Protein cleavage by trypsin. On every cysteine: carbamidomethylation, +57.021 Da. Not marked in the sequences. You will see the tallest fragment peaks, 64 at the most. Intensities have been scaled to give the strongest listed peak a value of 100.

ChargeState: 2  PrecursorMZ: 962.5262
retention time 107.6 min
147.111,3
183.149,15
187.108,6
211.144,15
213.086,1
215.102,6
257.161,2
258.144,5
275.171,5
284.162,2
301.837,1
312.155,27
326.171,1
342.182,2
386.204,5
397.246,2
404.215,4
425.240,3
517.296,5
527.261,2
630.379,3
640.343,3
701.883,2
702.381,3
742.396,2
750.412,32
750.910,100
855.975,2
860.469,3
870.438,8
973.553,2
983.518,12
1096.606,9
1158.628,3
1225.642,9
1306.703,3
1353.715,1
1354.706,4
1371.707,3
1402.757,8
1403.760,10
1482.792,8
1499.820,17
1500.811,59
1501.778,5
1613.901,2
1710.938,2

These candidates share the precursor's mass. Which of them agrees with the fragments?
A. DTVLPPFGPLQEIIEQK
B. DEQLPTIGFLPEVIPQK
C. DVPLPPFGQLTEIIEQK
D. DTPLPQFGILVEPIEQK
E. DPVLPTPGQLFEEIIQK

Option C: DVPLPPFGQLTEIIEQK.

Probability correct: 99%
Ions assigned: 147.111 [y1], 275.171 [y2], 404.215 [y3], 517.296 [y4], 630.379 [y5], 860.469 [y7], 973.553 [y8], 1158.628 [y10], 1402.757 [y12], 701.883 [y12^2], 1499.820 [y13], 750.412 [y13^2], 215.102 [b2], 312.155 [b3], 425.240 [b4], 257.161 [y2-H2O], 258.144 [y2-NH3], 386.204 [y3-H2O], 742.396 [y6-NH3], 1482.792 [y13-NH3], 187.108 [a2], 284.162 [a3], 397.246 [a4], 342.182 [PPF internal], 527.261 [PPFGQ internal], 640.343 [PPFGQL internal], 1403.760 [y12 isotope]